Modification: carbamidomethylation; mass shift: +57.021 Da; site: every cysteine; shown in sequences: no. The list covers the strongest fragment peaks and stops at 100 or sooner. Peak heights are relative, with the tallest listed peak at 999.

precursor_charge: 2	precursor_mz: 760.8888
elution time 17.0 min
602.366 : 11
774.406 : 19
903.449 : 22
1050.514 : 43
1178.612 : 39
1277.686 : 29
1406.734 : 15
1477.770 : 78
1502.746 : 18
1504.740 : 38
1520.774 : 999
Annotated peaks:
y5 602.366
y7 +GD 774.406
y8 +E 903.449
y9 +F 1050.514
y10 +K 1178.612
y11 +V 1277.686
y12 +E 1406.734
prec 1520.774
Candidate: [Carbamyl]-AEVKFEGDTLVNR (0.40)

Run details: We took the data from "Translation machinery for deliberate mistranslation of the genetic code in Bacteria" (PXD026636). Biological source: Escherichia coli. Digestion protease: trypsin. Analysis was carried out on timsTOF Pro.